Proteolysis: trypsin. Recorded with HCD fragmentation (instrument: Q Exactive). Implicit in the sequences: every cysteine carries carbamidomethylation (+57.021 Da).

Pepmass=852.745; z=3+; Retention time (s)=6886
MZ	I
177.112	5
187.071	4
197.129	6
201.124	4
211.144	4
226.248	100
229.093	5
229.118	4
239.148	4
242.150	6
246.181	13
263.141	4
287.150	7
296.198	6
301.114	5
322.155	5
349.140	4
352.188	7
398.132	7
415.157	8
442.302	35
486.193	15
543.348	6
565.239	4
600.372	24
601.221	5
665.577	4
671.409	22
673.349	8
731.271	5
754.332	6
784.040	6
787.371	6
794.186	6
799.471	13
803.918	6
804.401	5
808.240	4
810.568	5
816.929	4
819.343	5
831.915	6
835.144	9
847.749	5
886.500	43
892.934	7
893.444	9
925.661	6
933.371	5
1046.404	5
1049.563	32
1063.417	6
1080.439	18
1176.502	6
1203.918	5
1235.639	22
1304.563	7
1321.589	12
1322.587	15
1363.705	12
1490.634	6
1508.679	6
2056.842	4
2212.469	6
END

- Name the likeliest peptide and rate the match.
  DANNADFANFLQWYSQAGTPVVK
Probability correct: 0.99

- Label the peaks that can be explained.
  {"187.071": "b2", "197.129": "internal-PV", "229.093": "internal-NN", "242.150": "internal-LQ", "246.181": "y2", "296.198": "internal-PVV", "301.114": "b3", "398.132": "b4-NH3", "415.157": "b4", "442.302": "y4", "486.193": "b5", "543.348": "y5", "565.239": "internal-QWYS", "600.372": "y6", "601.221": "b6", "671.409": "y7", "673.349": "y12-H2O²⁺", "799.471": "y8", "803.918": "y14-NH3²⁺", "886.500": "y9", "933.371": "b9", "1049.563": "y10", "1063.417": "b10-NH3", "1080.439": "b10", "1176.502": "b11-NH3", "1235.639": "y11", "1304.563": "b12-NH3", "1321.589": "b12", "1322.587": "b12 isotope", "1363.705": "y12", "1490.634": "b13-NH3"}

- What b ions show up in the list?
  b2, b3, b4, b5, b6, b9, b10 and b12.

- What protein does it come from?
  Puromycin-sensitive aminopeptidase (MPA1, Q8H0S9), residues 431 to 453 (not unique: other genes encoding it, 5).

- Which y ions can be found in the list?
  y2, y4, y5, y6, y7, y8, y9, y10, y11 and y12.